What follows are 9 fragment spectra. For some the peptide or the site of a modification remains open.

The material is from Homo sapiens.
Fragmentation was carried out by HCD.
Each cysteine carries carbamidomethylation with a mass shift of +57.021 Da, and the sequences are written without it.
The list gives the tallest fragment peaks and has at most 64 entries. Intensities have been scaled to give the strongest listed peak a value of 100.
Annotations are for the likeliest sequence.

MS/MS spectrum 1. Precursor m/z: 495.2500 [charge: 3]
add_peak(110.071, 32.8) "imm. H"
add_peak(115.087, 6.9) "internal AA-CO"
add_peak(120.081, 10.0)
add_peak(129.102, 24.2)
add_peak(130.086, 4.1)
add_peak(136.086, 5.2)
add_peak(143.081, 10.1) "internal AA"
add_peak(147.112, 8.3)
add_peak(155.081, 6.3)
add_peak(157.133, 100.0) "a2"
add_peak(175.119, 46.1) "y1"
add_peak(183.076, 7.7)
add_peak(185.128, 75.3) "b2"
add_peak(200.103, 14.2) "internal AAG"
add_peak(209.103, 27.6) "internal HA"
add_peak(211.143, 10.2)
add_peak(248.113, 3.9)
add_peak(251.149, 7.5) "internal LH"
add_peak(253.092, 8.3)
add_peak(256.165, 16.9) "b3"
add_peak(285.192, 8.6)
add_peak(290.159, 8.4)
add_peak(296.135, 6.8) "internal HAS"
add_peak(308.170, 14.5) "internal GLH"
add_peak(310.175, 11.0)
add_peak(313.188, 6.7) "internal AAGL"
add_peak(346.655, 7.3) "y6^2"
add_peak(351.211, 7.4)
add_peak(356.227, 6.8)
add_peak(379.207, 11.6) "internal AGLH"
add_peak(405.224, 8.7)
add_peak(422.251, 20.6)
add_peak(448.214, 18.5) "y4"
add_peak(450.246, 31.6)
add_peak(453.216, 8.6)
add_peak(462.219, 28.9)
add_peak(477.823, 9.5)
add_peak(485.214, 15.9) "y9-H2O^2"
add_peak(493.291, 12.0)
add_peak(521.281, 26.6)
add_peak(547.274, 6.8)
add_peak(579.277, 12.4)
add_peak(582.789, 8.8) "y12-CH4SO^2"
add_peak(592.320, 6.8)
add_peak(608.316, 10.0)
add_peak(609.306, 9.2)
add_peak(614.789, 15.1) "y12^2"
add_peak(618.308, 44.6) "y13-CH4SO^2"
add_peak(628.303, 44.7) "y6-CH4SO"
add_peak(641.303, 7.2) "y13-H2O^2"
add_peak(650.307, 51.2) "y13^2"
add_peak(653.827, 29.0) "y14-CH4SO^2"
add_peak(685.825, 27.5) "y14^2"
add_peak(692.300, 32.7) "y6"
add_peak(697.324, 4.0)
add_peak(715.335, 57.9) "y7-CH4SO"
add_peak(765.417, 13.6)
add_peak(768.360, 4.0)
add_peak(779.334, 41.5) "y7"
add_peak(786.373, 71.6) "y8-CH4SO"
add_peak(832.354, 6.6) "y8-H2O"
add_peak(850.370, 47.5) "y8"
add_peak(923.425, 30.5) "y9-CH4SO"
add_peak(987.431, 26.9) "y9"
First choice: LAAAGLHASPM(ox)SADR
Probability correct: 0.99
Modified residues: oxidation on M11 | Backbone bonds with an ion: 9 of 14 | Precursor neutral mass: 1482.728 Da

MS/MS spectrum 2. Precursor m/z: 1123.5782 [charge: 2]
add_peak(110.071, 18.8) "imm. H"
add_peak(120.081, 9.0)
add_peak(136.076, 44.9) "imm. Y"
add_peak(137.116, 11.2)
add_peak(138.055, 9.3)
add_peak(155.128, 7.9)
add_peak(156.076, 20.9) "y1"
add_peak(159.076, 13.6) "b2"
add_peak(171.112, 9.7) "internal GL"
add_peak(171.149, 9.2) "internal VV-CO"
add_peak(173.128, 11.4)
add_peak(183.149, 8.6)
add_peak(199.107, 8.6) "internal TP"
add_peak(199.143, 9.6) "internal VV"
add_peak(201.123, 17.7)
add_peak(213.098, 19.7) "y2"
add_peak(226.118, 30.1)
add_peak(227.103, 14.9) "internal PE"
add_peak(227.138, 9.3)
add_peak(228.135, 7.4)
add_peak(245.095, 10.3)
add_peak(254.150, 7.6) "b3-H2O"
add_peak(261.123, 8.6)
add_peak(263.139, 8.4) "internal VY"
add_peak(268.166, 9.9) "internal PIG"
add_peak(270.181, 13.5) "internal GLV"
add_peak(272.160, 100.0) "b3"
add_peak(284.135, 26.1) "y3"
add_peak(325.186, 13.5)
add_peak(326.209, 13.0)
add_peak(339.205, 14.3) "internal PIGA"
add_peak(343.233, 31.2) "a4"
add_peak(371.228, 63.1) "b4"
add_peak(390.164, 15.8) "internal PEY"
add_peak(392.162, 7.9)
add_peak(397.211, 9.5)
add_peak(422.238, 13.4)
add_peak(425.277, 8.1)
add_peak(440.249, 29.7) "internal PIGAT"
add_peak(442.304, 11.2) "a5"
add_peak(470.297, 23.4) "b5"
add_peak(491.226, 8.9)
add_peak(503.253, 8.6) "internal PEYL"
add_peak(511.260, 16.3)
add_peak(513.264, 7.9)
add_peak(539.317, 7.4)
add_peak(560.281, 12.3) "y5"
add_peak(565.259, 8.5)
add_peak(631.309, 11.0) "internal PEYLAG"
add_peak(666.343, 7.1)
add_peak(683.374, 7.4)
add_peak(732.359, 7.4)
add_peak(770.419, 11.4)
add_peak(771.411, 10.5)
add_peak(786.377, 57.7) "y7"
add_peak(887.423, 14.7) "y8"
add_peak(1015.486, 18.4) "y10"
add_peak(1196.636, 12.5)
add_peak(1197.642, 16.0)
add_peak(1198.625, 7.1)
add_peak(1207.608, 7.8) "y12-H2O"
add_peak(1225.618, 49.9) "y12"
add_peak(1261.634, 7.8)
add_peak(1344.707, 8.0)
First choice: TGLVVYDSSVPIGATPEYLAGH
Probability correct: 0.99
Modified residues: none | Backbone bonds with an ion: 12 of 21 | From protein: 28S rRNA (cytosine(4447)-C(5))-methyltransferase (NOP2, P46087) | Position in protein: 344-365 | Organism: Homo sapiens | Precursor neutral mass: 2245.142 Da

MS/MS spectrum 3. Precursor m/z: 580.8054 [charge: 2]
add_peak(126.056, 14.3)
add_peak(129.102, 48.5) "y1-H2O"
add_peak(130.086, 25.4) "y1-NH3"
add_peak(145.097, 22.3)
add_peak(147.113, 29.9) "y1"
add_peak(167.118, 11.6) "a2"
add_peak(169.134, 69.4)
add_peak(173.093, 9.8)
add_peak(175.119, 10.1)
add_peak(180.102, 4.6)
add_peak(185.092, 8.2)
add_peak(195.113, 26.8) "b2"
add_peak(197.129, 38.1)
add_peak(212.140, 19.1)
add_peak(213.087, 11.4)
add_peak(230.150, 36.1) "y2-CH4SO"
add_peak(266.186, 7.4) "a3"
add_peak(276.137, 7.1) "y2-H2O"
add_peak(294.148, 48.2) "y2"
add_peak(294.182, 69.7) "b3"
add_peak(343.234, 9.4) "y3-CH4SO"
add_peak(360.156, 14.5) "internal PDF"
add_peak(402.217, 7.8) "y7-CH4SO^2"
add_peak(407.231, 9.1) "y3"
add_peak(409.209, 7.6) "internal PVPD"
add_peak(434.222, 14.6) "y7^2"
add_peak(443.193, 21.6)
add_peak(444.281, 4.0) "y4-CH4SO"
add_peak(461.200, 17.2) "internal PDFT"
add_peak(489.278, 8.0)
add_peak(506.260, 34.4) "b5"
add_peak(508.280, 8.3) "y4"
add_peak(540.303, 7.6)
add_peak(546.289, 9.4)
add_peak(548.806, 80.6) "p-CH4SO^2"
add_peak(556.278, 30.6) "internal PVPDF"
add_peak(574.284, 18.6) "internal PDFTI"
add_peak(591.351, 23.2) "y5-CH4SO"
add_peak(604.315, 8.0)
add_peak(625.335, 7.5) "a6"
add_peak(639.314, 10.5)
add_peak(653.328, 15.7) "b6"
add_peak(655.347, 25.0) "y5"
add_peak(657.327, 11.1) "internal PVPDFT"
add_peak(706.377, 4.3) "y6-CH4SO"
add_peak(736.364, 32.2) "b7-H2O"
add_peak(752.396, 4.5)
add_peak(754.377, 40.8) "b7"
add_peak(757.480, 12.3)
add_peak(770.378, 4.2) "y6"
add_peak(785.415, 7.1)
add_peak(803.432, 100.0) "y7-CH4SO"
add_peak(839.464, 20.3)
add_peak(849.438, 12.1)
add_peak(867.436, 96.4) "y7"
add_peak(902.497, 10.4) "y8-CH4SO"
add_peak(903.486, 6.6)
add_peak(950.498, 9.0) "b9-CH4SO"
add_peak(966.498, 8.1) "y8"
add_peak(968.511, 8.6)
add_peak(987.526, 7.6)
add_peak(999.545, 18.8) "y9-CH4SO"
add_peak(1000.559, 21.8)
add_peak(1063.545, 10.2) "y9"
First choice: PPVPDFTIM(ox)K
Probability correct: 0.99
Modified residues: oxidation on M9 | Backbone bonds with an ion: 9 of 9 | From protein: Mannose-6-phosphate isomerase (MPI, P34949) | Position in protein: 340-349 | Organism: Homo sapiens | Precursor neutral mass: 1159.596 Da

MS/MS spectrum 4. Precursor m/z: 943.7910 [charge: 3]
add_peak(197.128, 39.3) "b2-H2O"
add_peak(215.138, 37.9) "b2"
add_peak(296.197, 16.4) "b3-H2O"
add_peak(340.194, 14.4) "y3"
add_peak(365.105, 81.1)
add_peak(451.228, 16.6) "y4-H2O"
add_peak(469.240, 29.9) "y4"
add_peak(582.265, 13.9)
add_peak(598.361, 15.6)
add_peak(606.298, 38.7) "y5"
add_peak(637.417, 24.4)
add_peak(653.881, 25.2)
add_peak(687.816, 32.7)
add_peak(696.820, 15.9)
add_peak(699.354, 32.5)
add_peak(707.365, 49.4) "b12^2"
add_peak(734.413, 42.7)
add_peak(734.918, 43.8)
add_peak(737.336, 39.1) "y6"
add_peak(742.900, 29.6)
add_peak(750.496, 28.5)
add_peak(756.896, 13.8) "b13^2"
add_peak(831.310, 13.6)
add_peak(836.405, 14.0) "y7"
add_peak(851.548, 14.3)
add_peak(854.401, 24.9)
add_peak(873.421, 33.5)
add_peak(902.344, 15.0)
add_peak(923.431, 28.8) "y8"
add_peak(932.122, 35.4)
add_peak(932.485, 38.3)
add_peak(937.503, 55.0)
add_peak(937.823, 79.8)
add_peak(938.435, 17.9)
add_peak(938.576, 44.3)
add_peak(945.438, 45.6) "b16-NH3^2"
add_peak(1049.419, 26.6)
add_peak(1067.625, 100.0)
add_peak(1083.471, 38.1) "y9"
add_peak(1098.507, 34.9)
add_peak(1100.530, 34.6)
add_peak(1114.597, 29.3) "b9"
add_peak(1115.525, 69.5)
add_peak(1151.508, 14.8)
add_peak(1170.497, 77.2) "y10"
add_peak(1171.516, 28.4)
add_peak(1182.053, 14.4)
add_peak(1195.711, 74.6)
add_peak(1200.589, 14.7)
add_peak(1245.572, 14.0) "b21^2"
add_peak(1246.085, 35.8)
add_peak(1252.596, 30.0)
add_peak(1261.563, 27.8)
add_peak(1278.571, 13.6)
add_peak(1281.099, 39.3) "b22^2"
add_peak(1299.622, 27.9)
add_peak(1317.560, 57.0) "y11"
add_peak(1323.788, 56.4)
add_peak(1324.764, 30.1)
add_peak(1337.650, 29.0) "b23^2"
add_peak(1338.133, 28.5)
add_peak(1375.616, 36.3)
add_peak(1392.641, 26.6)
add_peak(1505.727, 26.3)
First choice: LTVDKSRWQQGNVFSCSVMHEALH
Probability correct: 0.99
Modified residues: only the fixed ones | Backbone bonds with an ion: 14 of 23 | Precursor neutral mass: 2828.351 Da

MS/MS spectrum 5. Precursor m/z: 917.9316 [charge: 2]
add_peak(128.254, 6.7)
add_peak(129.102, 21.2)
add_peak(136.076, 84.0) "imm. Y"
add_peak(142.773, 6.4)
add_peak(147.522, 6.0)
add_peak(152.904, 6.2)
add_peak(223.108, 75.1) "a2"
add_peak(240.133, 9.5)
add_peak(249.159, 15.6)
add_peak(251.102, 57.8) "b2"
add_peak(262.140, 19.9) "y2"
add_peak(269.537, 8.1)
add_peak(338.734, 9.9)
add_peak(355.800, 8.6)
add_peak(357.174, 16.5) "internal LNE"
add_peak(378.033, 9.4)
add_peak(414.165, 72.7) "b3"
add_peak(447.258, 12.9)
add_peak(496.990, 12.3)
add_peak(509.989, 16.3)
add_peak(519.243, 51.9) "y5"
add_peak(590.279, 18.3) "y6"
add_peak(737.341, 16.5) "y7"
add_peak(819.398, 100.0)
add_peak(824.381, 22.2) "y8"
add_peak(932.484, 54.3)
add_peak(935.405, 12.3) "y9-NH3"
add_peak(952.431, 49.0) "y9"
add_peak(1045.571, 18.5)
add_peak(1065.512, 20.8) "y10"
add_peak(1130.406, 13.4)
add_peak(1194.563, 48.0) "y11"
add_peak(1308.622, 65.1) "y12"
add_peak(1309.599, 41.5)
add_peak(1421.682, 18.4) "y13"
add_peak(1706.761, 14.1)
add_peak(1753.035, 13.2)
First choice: SYYLNEIQSFAGAEKD
Probability correct: 0.99
Modified residues: none | Backbone bonds with an ion: 11 of 15 | From protein: Speriolin-like protein (SPATC1L, Q9H0A9) | Position in protein: 177-192 | Organism: Homo sapiens | Precursor neutral mass: 1833.849 Da

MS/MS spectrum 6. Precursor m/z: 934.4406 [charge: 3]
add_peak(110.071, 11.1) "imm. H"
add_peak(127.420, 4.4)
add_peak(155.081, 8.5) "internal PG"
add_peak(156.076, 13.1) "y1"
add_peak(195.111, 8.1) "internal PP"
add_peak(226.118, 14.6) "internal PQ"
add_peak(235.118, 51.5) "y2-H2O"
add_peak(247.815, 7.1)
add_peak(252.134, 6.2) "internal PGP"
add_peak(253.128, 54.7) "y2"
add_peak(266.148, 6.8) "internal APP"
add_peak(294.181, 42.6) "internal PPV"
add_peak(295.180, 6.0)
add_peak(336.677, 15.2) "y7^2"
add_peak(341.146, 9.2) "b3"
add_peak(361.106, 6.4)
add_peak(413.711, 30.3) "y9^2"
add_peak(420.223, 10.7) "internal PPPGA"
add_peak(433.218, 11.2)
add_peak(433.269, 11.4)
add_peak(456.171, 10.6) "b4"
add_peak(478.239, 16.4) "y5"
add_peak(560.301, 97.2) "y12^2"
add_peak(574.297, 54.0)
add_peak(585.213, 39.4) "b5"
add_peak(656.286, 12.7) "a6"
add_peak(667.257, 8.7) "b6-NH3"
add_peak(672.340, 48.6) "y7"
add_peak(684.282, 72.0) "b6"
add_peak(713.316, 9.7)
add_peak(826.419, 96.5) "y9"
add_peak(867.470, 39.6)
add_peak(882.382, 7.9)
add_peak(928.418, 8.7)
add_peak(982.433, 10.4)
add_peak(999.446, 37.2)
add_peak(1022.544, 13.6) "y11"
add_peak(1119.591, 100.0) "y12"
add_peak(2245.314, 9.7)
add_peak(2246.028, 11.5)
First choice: DPQDEVPGSQGSQASQAPPVPGPPPGAPH
Probability correct: 0.90
Modified residues: none | Backbone bonds with an ion: 11 of 28 | From protein: COUP transcription factor 2 (NR2F2, P24468) | Position in protein: 10-38 | Organism: Homo sapiens | Precursor neutral mass: 2800.300 Da

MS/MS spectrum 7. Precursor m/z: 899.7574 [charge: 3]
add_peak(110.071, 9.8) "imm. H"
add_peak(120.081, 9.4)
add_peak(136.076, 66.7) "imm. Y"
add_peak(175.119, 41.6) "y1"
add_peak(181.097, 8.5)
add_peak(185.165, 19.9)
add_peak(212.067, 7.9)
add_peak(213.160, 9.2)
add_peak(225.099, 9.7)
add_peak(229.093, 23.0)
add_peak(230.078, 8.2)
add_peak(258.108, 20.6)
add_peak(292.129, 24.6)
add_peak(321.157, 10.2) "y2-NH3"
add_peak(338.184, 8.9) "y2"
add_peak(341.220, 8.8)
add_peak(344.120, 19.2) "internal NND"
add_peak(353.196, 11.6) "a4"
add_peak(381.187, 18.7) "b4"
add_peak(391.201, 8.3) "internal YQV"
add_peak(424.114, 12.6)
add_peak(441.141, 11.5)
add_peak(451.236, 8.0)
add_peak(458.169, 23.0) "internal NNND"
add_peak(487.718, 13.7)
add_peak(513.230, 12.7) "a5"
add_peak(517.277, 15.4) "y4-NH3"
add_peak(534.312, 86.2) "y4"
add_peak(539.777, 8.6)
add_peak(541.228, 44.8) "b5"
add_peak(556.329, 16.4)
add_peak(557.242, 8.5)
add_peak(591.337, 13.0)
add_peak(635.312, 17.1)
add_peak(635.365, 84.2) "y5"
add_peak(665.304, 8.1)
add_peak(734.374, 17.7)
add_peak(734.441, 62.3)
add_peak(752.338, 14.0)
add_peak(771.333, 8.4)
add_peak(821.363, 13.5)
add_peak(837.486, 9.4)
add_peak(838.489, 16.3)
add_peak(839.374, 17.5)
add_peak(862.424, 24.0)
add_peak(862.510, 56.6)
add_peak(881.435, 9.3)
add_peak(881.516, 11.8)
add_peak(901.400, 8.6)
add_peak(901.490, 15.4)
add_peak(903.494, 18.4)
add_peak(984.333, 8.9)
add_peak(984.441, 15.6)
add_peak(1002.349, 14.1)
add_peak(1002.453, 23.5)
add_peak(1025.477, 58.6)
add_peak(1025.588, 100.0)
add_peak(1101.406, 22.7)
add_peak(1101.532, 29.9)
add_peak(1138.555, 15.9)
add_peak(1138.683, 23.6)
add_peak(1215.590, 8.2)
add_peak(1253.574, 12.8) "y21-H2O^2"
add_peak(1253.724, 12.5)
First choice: ATAHCPNSYVNNNDIYQVTPVYR via the M+1 peak
Probability correct: 0.60
Precursor neutral mass: 2696.250 Da (M+1 peak)

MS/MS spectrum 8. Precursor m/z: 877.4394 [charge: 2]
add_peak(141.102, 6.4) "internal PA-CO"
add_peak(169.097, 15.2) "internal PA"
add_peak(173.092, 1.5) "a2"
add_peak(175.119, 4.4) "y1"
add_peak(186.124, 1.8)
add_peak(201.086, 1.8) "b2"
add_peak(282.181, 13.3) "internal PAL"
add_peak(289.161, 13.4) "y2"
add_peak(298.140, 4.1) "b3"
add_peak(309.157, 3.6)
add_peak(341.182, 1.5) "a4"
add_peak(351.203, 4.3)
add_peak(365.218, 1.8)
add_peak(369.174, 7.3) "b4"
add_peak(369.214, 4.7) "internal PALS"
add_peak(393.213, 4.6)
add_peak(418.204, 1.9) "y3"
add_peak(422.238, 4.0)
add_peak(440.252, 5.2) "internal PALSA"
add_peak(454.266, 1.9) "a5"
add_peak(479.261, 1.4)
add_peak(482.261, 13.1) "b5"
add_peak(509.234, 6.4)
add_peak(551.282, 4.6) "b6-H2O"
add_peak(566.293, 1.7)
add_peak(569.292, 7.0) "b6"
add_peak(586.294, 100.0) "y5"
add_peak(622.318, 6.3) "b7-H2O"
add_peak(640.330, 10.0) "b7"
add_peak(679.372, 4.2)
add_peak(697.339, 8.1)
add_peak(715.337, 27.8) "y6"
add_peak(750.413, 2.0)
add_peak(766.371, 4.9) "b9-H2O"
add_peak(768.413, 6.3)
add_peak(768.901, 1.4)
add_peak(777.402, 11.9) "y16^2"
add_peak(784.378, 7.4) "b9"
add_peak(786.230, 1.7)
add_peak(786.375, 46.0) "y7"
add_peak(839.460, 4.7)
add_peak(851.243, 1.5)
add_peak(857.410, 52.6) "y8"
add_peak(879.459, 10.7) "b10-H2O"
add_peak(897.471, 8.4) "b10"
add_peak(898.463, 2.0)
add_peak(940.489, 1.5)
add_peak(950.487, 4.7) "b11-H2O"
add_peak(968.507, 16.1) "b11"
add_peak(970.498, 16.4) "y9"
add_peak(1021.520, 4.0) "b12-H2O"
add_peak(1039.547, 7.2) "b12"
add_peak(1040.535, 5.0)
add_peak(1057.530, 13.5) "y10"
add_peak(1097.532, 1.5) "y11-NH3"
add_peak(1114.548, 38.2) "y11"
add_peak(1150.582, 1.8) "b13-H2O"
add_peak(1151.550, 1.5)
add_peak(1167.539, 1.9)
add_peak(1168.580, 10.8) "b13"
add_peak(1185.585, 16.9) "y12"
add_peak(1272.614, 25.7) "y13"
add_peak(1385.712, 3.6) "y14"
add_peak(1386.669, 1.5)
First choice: AEPALSAGSLAAEPAENR
Probability correct: 0.99
Modified residues: none | Backbone bonds with an ion: 15 of 17 | From protein: Zinc finger and BTB domain-containing protein 48 (ZBTB48, P10074) | Position in protein: 267-284 | Organism: Homo sapiens | Precursor neutral mass: 1752.864 Da

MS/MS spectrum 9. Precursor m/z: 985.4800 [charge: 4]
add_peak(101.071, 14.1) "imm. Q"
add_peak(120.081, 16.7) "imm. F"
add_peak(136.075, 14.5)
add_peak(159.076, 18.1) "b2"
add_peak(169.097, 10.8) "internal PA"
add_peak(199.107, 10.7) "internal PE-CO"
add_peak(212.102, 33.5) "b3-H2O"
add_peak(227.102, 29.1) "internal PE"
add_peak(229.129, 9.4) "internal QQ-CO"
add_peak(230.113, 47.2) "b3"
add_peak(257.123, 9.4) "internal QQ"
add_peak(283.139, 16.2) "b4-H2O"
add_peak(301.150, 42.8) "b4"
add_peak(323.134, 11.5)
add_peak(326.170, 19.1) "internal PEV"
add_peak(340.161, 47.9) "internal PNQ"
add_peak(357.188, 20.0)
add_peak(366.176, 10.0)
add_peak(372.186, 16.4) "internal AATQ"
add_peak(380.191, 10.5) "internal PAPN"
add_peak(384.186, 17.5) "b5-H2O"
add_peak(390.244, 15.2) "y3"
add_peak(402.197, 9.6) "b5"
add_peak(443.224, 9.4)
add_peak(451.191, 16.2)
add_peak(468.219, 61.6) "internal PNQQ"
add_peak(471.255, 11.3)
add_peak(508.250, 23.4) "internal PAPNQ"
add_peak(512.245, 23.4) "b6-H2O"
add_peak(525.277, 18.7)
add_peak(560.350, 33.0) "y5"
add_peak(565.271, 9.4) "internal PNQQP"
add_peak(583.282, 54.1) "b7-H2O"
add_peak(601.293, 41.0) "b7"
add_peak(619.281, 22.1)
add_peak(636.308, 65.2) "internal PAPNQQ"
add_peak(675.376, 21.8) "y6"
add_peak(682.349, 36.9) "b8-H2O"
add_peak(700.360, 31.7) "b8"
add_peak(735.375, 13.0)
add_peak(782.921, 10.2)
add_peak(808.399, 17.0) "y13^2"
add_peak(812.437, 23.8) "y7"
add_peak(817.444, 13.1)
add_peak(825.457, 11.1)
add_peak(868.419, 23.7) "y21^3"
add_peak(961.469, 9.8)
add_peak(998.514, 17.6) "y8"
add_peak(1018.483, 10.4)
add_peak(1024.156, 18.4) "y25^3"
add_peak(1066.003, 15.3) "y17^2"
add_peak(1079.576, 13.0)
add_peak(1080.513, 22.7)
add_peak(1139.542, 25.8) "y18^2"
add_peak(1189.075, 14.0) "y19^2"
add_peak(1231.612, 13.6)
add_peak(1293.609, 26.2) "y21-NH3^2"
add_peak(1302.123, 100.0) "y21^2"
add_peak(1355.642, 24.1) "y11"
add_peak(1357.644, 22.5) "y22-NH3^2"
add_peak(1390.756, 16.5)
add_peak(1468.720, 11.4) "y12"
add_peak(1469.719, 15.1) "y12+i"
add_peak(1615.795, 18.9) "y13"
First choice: SAAATQAVPAPNQQPEVFCNQIFINNEWHDAVSRK via the M+1 peak
Probability correct: 0.85
Modified residues: only the fixed ones | Backbone bonds with an ion: 19 of 34 | From protein: Aldehyde dehydrogenase, mitochondrial (ALDH2, P05091) | Position in protein: 18-52 | Organism: Homo sapiens | Precursor neutral mass: 3937.891 Da (M+1 peak)